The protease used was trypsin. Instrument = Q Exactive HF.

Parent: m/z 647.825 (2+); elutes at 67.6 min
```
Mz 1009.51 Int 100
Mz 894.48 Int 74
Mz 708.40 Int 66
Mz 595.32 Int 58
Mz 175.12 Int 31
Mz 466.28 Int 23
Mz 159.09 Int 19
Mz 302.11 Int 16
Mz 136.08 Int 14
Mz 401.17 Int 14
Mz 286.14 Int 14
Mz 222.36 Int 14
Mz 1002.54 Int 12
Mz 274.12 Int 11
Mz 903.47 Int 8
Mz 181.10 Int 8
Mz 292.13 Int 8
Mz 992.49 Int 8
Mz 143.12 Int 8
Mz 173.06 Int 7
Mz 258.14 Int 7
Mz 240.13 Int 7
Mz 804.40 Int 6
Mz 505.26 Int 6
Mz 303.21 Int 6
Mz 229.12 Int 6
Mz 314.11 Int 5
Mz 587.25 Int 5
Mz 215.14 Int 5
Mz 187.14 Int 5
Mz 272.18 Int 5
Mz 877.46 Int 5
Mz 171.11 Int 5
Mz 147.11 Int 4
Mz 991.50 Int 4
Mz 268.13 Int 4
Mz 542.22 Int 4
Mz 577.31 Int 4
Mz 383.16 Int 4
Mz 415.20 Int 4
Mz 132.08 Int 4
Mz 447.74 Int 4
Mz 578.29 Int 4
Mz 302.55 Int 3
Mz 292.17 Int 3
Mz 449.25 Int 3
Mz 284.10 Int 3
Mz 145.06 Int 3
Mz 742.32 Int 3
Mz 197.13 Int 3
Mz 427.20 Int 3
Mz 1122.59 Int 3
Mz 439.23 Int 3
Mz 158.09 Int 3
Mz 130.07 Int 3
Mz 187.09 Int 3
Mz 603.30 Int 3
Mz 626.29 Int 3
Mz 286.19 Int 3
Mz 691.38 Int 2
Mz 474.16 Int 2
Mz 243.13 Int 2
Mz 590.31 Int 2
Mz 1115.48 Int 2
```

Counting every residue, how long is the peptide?
10 amino acid residues.

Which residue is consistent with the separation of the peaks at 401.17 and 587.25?
Between the peaks lies a gap of 186.08, matching tryptophan (W), for which the residue mass is 186.08.

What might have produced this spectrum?
1. DGIDWIEYKR - 99%

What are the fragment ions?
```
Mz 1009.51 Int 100 [y(7)]
Mz 894.48 Int 74 [y(6)]
Mz 708.40 Int 66 [y(5)]
Mz 595.32 Int 58 [y(4)]
Mz 175.12 Int 31 [y(1)]
Mz 466.28 Int 23 [y(3)]
Mz 159.09 Int 19 [imm(W)]
Mz 302.11 Int 16 [int DW]
Mz 136.08 Int 14 [imm(Y)]
Mz 401.17 Int 14 [b(4)]
Mz 286.14 Int 14 [b(3)]
Mz 222.36 Int 14 [?]
Mz 1002.54 Int 12 [?]
Mz 274.12 Int 11 [int DW-CO]
Mz 903.47 Int 8 [?]
Mz 181.10 Int 8 [?]
Mz 292.13 Int 8 [?]
Mz 992.49 Int 8 [y(7)-NH3]
Mz 143.12 Int 8 [int GI-CO]
Mz 173.06 Int 7 [b(2)]
Mz 258.14 Int 7 [a(3)]
Mz 240.13 Int 7 [?]
Mz 804.40 Int 6 [?]
Mz 505.26 Int 6 [y(7)++]
Mz 303.21 Int 6 [y(2)]
Mz 229.12 Int 6 [int ID]
Mz 314.11 Int 5 [?]
Mz 587.25 Int 5 [b(5)]
Mz 215.14 Int 5 [int IE-CO]
Mz 187.14 Int 5 [?]
Mz 272.18 Int 5 [?]
Mz 877.46 Int 5 [y(6)-NH3]
Mz 171.11 Int 5 [int GI]
Mz 147.11 Int 4 [?]
Mz 991.50 Int 4 [y(7)-H2O]
Mz 268.13 Int 4 [b(3)-H2O]
Mz 542.22 Int 4 [?]
Mz 577.31 Int 4 [y(4)-H2O]
Mz 383.16 Int 4 [b(4)-H2O]
Mz 415.20 Int 4 [int IDW]
Mz 132.08 Int 4 [?]
Mz 447.74 Int 4 [y(6)++]
Mz 578.29 Int 4 [y(4)-NH3]
Mz 302.55 Int 3 [?]
Mz 292.17 Int 3 [int YK]
Mz 449.25 Int 3 [y(3)-NH3]
Mz 284.10 Int 3 [?]
Mz 145.06 Int 3 [a(2)]
Mz 742.32 Int 3 [?]
Mz 197.13 Int 3 [?]
Mz 427.20 Int 3 [?]
Mz 1122.59 Int 3 [y(8)]
Mz 439.23 Int 3 [y(6)-NH3++]
Mz 158.09 Int 3 [y(1)-NH3]
Mz 130.07 Int 3 [?]
Mz 187.09 Int 3 [?]
Mz 603.30 Int 3 [?]
Mz 626.29 Int 3 [?]
Mz 286.19 Int 3 [y(2)-NH3]
Mz 691.38 Int 2 [y(5)-NH3]
Mz 474.16 Int 2 [?]
Mz 243.13 Int 2 [int IE]
Mz 590.31 Int 2 [y(9)++]
Mz 1115.48 Int 2 [?]
```

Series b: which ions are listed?
b2, b3, b4 and b5.

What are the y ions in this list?
y1, y2, y3, y4, y5, y6, y7, y8 and y9.